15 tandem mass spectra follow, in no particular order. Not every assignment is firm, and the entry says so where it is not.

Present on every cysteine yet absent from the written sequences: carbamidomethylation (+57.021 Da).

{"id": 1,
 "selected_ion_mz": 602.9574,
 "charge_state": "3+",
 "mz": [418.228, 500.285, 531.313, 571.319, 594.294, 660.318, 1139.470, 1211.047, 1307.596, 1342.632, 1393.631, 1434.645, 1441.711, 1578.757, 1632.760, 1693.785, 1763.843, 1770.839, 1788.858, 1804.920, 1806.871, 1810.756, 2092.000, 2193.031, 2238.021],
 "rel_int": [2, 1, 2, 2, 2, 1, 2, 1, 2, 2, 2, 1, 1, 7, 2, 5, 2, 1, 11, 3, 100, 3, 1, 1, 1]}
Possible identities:
* IDHVTGEIFSVAPLDR, carrying a calcium ion in place of two protons (+37.947 Da) at an undetermined site (confidence 0.40)
* something else (confidence 0.60)
Peak assignments:
500.29 → y4
571.32 → y5
1307.60 → b12
1342.63 → y12
1441.71 → y13
1578.76 → y14
1632.76 → b15
1693.79 → y15
1806.87 → precursor

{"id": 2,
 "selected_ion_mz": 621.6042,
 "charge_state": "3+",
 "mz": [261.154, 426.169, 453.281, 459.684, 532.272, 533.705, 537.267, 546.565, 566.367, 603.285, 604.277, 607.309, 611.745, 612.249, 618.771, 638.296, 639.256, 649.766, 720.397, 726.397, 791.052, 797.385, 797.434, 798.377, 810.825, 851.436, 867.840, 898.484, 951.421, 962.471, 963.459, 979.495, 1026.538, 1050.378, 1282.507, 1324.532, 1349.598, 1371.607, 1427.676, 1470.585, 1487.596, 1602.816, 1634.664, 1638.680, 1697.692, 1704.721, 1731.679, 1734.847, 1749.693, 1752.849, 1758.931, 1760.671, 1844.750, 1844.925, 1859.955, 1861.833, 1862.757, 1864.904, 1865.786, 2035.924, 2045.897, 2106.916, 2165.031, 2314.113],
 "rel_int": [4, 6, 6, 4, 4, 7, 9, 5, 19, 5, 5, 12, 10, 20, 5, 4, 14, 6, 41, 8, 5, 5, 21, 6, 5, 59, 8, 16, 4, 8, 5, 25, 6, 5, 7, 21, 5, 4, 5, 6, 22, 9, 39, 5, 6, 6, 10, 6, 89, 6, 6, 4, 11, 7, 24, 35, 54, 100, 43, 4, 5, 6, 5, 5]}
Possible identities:
* IDFYFDENPYFENK with a sodium ion in place of a proton (+21.982 Da) (unlocalised) (confidence 0.90)
Peak assignments:
261.15 → y2
537.27 → y4
797.39 → y6
1324.53 → y10
1470.59 → y11-NH3
1487.60 → y11
1634.66 → y12
1731.68 → y13-H2O
1749.69 → y13

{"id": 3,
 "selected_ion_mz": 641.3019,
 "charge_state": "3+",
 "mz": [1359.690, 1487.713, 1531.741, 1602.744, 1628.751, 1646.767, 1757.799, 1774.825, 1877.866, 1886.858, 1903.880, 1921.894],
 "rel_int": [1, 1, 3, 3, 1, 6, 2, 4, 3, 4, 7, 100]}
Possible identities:
* FQDGDLTLYQSNTILR plus a calcium ion in place of two protons (+37.947 Da), site not determined (confidence 0.40)
* something else (confidence 0.60)
Peak assignments:
1531.74 → y13
1628.75 → y14-H2O
1646.77 → y14
1757.80 → y15-NH3
1774.83 → y15
1921.89 → precursor

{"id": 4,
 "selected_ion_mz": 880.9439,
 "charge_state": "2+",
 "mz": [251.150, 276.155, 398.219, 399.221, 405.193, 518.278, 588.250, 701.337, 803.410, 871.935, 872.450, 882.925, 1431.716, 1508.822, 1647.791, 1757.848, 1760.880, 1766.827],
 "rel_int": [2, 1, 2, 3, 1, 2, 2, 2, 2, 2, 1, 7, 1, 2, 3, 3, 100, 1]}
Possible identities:
* LSEEEIEKGVEIEEK (confidence 0.90)
Modified residues: none; Calculated monoisotopic mass: 1759.8727 Da; Precursor error: +0.3 ppm; Matched intensity: 85%; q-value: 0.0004; From protein: Phosphopantothenate--cysteine ligase (PPCS, Q9HAB8); Protein's organism: Homo sapiens; Order taken from the database: S2-E3, E7-K8, G9-E11, E14-K15
Peak assignments:
276.16 → y2
405.19 → y3
518.28 → y4
588.25 → b5
701.34 → b6
803.41 → y7
871.94 → precursor-H2O²⁺
1431.72 → y12
1647.79 → y14
1760.88 → precursor

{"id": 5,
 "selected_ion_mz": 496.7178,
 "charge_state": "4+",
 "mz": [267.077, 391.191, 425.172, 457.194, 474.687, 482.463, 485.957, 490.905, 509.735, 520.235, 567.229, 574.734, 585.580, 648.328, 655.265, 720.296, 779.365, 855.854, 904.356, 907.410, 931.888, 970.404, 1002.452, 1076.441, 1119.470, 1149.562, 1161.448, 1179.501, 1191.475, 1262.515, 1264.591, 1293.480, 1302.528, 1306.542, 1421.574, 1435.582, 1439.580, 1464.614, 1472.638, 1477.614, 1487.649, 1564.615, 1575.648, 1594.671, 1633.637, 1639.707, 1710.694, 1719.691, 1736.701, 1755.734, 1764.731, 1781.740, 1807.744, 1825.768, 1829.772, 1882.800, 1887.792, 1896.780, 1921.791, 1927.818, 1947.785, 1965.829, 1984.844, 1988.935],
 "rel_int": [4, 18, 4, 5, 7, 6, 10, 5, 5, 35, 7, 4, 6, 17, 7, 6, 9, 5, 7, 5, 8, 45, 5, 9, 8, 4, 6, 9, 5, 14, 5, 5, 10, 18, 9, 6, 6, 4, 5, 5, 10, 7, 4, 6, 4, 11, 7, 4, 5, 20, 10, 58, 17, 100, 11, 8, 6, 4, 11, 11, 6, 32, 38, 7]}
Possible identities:
* GTADVTHDLQEMKEESR plus a potassium ion in place of a proton (+37.956 Da), site not determined (confidence 0.90)
From protein: Solute carrier family 2, facilitated glucose transporter member 1 (SLC2A1, P11166); Protein's organism: Homo sapiens
Peak assignments:
391.19 → y3
474.69 → b9²⁺
509.74 → y8-H2O²⁺
520.24 → y4
585.58 → y14³⁺
648.33 → y5
720.30 → y11²⁺
779.37 → y6
1076.44 → b10
1149.56 → y9
1302.53 → y10
1421.57 → y11-H2O
1439.58 → y11
1464.61 → b13
1575.65 → b14-H2O
1639.71 → y13
1736.70 → y14-H2O
1807.74 → y15-H2O
1825.77 → y15

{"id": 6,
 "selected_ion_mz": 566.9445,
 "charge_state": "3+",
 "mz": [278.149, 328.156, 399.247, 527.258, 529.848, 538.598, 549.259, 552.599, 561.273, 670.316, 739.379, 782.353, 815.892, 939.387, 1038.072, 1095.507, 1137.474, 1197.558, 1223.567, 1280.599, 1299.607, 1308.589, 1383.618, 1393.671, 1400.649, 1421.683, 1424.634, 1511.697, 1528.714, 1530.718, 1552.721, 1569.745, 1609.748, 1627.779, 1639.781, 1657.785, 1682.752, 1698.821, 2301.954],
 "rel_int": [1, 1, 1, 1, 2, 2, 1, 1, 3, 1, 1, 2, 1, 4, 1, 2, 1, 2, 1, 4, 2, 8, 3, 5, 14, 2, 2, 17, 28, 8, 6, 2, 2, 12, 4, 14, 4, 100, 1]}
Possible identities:
* AVQTLQMELQQIMK and a calcium ion in place of two protons (+37.947 Da), position not fixed by the fragments (confidence 0.90)
From protein: Glutamine--fructose-6-phosphate aminotransferase [isomerizing] 1 (GFPT1, Q06210); Protein's organism: Homo sapiens
Peak assignments:
278.15 → y2
561.27 → precursor-NH3³⁺
939.39 → b8
1280.60 → a11
1299.61 → y10
1308.59 → b11
1383.62 → y11-NH3
1393.67 → a12
1400.65 → y11
1421.68 → b12
1511.70 → y12-NH3
1528.71 → y12
1552.72 → b13
1627.78 → y13
1698.82 → precursor

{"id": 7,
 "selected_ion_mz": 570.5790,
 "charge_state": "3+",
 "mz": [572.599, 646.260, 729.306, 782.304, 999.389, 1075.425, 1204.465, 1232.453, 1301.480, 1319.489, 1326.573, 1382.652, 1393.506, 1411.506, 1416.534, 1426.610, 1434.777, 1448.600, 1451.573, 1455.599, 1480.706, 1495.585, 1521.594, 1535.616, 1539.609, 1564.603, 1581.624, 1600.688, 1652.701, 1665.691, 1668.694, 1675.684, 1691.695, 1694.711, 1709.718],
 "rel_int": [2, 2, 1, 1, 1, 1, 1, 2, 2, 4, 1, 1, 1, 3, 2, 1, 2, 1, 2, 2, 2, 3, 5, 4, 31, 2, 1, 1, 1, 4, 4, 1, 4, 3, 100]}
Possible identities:
* GISCMNTTLSESPFK with a calcium ion in place of two protons (+37.947 Da) (unlocalised) (confidence 0.25)
* something else (confidence 0.75)
Peak assignments:
1204.47 → a11
1232.45 → b11
1301.48 → b12-H2O
1319.49 → b12
1416.53 → b13
1521.59 → y13-H2O
1539.61 → y13
1652.70 → y14
1709.72 → precursor

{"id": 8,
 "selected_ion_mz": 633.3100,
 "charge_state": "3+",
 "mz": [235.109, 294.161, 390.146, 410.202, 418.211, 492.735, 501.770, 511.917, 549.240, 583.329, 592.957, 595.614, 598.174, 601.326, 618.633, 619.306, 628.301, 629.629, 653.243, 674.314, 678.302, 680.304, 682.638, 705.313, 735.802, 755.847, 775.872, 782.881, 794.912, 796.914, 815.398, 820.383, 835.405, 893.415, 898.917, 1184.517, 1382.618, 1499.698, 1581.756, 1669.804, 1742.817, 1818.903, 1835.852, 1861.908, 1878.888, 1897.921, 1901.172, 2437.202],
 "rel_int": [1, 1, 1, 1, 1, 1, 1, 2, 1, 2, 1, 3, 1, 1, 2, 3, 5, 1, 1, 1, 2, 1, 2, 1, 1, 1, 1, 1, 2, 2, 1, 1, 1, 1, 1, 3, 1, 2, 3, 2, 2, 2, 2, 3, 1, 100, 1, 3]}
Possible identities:
* LDGLVETPTGYIESLPR with a calcium ion in place of two protons (+37.947 Da); the site is not settled (confidence 0.35)
* something else (confidence 0.65)
Peak assignments:
595.61 → y16³⁺
601.33 → y5
835.41 → y15²⁺
1184.52 → b11
1382.62 → y12-H2O
1499.70 → y13
1669.80 → y15
1897.92 → precursor

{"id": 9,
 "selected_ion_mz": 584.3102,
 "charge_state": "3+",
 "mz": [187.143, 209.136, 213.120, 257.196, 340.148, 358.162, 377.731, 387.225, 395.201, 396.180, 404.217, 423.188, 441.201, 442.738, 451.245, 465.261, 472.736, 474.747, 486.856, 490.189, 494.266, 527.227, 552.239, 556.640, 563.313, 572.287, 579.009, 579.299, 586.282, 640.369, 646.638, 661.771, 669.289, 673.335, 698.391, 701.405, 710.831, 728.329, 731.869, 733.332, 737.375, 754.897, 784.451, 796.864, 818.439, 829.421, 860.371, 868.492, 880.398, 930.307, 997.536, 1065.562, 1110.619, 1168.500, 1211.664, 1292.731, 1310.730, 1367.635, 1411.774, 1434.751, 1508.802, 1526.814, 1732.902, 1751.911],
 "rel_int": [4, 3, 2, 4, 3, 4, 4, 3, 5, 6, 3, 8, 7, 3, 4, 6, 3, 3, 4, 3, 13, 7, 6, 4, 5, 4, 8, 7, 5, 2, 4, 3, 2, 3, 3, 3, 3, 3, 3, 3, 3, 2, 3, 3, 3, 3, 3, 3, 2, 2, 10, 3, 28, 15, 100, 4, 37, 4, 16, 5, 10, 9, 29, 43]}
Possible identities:
* ELDT[Dehydrated]VTLEDIKEHVK (confidence 0.85)
* ELD[Dehydrated]TVTLEDIKEHVK (confidence 0.05)
Too few site-determining ions to place the modification firmly.
Modified residues: dehydration on T4; Calculated monoisotopic mass: 1749.9149 Da; Precursor error: -3.5 ppm; Matched intensity: 44%; From protein: 26S proteasome non-ATPase regulatory subunit 3 (PSMD3, O43242); Protein's organism: Homo sapiens; Order taken from the database: E1-L2, D9-K15
Peak assignments (first sequence):
340.15 → b3-H2O
358.16 → b3
395.20 → internal-KEH
423.19 → b4-H2O
441.20 → b4
465.26 → y12³⁺
754.90 → y13²⁺
868.49 → y7
997.54 → y8
1110.62 → y9
1211.66 → y10
1292.73 → y11-H2O
1310.73 → y11
1508.80 → y13

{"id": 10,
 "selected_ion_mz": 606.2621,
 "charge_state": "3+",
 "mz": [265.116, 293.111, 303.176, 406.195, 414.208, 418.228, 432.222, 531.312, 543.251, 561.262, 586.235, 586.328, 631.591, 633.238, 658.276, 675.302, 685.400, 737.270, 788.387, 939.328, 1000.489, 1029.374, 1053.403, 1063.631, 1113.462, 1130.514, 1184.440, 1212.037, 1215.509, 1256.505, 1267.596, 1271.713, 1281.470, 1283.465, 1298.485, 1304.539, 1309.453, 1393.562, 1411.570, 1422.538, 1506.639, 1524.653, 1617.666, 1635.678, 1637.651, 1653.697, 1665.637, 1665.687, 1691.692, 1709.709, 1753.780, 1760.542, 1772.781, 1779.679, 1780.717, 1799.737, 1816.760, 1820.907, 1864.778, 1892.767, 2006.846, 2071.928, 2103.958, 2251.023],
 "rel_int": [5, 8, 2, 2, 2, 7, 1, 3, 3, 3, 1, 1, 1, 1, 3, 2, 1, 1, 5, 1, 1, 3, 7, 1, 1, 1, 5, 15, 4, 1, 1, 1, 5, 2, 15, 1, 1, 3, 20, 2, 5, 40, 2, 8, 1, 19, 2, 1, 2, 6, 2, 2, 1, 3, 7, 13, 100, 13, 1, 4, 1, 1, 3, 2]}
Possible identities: not identified

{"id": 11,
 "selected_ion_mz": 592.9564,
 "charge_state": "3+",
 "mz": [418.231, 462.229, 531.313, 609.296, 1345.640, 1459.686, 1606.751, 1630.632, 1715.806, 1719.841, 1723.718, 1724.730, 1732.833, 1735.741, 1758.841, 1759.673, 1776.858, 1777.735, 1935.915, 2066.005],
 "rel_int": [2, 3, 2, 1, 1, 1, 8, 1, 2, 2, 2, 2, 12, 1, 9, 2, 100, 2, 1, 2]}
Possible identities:
* GIFNGFSVTLKEDGVR with a calcium ion in place of two protons (+37.947 Da) (unlocalised) (confidence 0.40)
* something else (confidence 0.60)
Peak assignments:
1345.64 → y12
1459.69 → y13
1606.75 → y14
1719.84 → y15
1776.86 → precursor

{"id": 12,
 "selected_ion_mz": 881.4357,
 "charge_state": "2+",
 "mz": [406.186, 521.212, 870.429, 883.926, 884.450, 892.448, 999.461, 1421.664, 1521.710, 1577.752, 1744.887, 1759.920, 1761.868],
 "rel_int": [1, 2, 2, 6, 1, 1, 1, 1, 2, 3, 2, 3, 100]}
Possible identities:
* LAGVGVEHEHLVDCAR (confidence 0.90)
Modified residues: only the fixed ones; Calculated monoisotopic mass: 1760.8628 Da; Precursor error: -3.4 ppm; Matched intensity: 89%; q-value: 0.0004; From protein: Mitochondrial-processing peptidase subunit alpha (PMPCA, Q10713); Protein's organism: Homo sapiens; Order taken from the database: L1-A2, G3-V4, G5-H8, H10-V12, C14-R16
Peak assignments:
406.19 → y3
521.21 → y4
870.43 → y7
892.45 → b9
999.46 → y8
1421.66 → y12
1577.75 → y14
1761.87 → precursor

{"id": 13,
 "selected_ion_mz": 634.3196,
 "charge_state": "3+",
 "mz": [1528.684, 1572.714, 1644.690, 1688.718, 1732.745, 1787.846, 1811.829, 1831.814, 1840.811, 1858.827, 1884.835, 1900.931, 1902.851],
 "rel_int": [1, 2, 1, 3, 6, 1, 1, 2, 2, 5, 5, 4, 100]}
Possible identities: no confident match

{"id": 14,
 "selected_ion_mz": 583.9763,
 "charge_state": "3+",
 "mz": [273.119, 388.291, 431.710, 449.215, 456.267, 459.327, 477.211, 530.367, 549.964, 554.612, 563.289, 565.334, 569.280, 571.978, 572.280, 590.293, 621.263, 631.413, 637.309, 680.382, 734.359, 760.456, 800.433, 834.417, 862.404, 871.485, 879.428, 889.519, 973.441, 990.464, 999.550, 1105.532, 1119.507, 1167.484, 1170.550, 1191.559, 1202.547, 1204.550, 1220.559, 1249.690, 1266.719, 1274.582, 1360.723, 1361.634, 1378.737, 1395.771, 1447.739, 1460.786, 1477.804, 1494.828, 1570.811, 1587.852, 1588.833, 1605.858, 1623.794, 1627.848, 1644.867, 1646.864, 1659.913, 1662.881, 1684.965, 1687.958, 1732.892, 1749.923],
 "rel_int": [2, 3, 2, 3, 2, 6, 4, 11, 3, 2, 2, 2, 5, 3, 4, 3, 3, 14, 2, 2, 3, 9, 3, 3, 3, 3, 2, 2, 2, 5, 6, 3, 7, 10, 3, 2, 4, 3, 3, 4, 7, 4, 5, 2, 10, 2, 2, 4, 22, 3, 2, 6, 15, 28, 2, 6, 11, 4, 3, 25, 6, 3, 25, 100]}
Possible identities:
* SGQVEHLQQ[Ammonia-loss]ETAALKK (confidence 0.25)
* SGQVEHLQ[Ammonia-loss]QETAALKK (confidence 0.15)
* SGQ[Ammonia-loss]VEHLQQETAALKK (confidence 0.10)
* something else (confidence 0.50)
Too few site-determining ions to place the modification firmly.
Peak assignments (first sequence):
273.12 → b3
388.29 → y3
431.71 → b8-NH3²⁺
459.33 → y4
530.37 → y5
621.26 → b6-NH3
631.41 → y6
760.46 → y7
862.40 → b8-NH3
871.49 → y8
879.43 → b8
973.44 → b9-NH3
990.46 → b9
999.55 → y9
1119.51 → b10
1202.55 → b11-H2O
1220.56 → b11
1249.69 → y11
1274.58 → b12-NH3
1360.72 → y12-H2O
1378.74 → y12
1460.79 → y13-NH3
1477.80 → y13
1587.85 → y14-H2O
1588.83 → y14-NH3
1605.86 → y14
1644.87 → y15-H2O
1662.88 → y15
1749.92 → precursor

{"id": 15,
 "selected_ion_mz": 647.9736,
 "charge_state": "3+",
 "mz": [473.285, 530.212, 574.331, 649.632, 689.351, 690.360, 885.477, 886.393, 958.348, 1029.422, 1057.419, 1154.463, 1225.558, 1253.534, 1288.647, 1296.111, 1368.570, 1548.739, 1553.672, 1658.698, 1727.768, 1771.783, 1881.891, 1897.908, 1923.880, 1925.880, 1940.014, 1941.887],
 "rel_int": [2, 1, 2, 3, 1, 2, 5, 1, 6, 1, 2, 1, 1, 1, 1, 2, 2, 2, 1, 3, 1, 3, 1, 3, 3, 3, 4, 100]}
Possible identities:
* GLLSDSMTDVPVDTGVAAR, carrying a potassium ion in place of a proton (+37.956 Da) at an undetermined site (confidence 0.40)
* something else (confidence 0.60)
Peak assignments:
473.29 → y5
574.33 → y6
689.35 → y7
885.48 → y9
886.39 → y17²⁺
958.35 → b9
1029.42 → a10
1057.42 → b10
1154.46 → b11
1253.53 → b12
1368.57 → b13
1553.67 → y15-H2O
1658.70 → y16
1771.78 → y17
1941.89 → precursor

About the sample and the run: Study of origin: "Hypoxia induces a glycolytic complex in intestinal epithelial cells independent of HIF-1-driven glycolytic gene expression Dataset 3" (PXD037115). The sample under study is from Homo sapiens. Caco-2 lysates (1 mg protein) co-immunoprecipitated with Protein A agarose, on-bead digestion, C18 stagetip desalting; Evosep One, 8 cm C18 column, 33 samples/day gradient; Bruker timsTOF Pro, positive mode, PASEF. Protease for the digest: trypsin. Where isotope peaks gave a fragment's charge, it was converted to its singly charged m/z.